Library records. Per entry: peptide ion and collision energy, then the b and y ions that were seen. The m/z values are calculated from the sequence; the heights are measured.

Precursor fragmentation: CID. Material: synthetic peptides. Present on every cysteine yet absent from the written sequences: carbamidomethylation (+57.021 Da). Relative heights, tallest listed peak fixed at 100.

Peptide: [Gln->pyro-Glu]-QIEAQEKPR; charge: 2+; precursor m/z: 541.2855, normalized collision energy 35
175.119	15	y1
225.123	23	b2
272.172	96	y2
329.188	17	y5^2
354.166	62	b3
364.706	100	y6^2
400.267	97	y3
425.203	40	b4
429.227	32	y7^2
529.309	97	y4
553.262	12	b5
657.368	59	y5
682.304	40	b6
728.405	30	y6
810.399	1	b7
857.448	5	y7
907.452	4	b8

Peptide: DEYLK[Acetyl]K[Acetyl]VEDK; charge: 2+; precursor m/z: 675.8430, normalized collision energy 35
245.077	17	b2
262.140	21	y2
391.182	38	y3
408.140	40	b3
415.735	2	y6^2
472.277	6	y7^2
490.251	32	y4
521.224	27	b4
545.277	2	b8^2
553.808	100	y8^2
618.330	4	y9^2
660.356	83	y5
691.330	32	b5
830.462	76	y6
861.435	32	b6
943.546	45	y7
960.504	63	b7
1089.546	43	b8
1106.609	26	y8
1204.573	17	b9

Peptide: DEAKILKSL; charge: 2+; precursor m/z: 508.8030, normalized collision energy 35
219.134	42	y2
245.077	39	b2
316.114	9	b3
347.229	24	y3
351.250	5	y6^2
386.768	100	y7^2
399.740	7	b7^2
443.256	70	b8^2
444.209	12	b4
451.289	41	y8^2
460.313	26	y4
557.293	31	b5
573.397	36	y5
670.377	57	b6
701.492	22	y6
772.529	35	y7
798.472	66	b7
885.504	4	b8

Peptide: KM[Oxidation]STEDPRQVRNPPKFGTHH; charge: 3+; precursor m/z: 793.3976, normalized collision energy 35
645.347	3	y11^2
708.287	31	b6
709.376	8	y12^2
726.368	3	y6
729.860	2	b12^2
778.386	1	b13^2
826.912	7	b14^2
835.953	100	y14^2
920.474	2	y8
1052.028	2	y18^2
1089.499	1	b9
1112.058	6	b19^2
1125.545	1	y19^2

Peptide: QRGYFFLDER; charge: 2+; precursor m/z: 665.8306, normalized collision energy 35
285.167	2	b2
304.162	66	y2
419.188	2	y3
505.252	2	b4
532.273	1	y4
601.801	1	y9^2
652.320	2	b5
679.341	2	y5
799.389	2	b6
826.409	2	y6
912.473	2	b7
1027.500	100	b8
1046.494	6	y8
1156.542	5	b9

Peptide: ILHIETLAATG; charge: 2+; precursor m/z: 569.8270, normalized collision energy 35
177.087	5	y2
248.124	3	y3
319.161	1	y4
432.245	1	y5
446.269	2	b8^2
481.787	16	b9^2
532.311	100	b10^2
606.361	2	b5
707.409	2	b6
820.493	8	b7
891.530	14	b8
962.567	39	b9

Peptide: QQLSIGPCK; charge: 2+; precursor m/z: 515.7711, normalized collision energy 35
387.713	3	y7^2
404.196	10	y3
461.218	100	y4
574.302	16	y5
661.334	26	y6
774.418	13	y7

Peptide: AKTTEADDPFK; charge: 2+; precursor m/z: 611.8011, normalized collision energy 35
200.139	13	b2
294.181	5	y2
301.187	5	b3
359.174	1	b7^2
391.234	100	y3
402.235	3	b4
506.261	25	y4
531.277	8	b5
576.283	7	y10^2
602.314	75	b6
621.288	5	y5
692.325	19	y6
717.341	26	b7
821.368	11	y7
832.368	100	b8
922.415	30	y8
1023.463	74	y9
1076.490	7	b10

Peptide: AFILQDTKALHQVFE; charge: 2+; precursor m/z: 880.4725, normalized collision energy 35
295.129	3	y2
332.197	24	b3
445.281	12	b4
459.258	4	b8^2
486.269	1	y8^2
522.256	11	y4
573.340	9	b5
619.848	13	b11^2
658.336	7	y11^2
659.315	40	y5
683.878	56	b12^2
688.366	11	b6
714.878	27	y12^2
733.412	65	b13^2
771.420	27	y13^2
772.399	15	y6
789.414	21	b7
806.946	100	b14^2
843.436	27	y7
844.954	17	y14^2
917.509	7	b8
971.531	12	y8
988.546	13	b9
1072.579	28	y9
1101.630	46	b10
1187.605	19	y10
1238.689	34	b11
1315.664	13	y11
1366.748	4	b12
1428.748	5	y12
1465.816	3	b13

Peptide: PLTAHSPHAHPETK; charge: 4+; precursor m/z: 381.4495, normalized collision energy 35
147.113	3	y1
211.144	17	b2
228.122	2	y6^3
237.632	89	y4^2
248.160	33	y2
260.648	28	b5^2
273.808	2	y7^3
281.149	6	b8^3
304.164	27	b6^2
304.828	7	b9^3
306.161	15	y5^2
312.192	3	b3
335.170	43	y9^3
341.680	16	y6^2
350.514	23	b10^3
352.690	1	b7^2
404.535	4	y11^3
410.209	27	y7^2
421.219	4	b8^2
425.879	34	b12^3
438.218	100	y12^3
456.738	5	b9^2
458.735	48	y8^2
459.562	24	b13^3
474.256	31	y4
475.913	50	y13^3
502.251	42	y9^2
520.288	5	b5
525.267	21	b10^2
570.781	5	y10^2
606.299	4	y11^2
607.320	2	b6
611.315	2	y5
638.315	1	b12^2
656.823	1	y12^2
682.352	4	y6
912.469	1	b9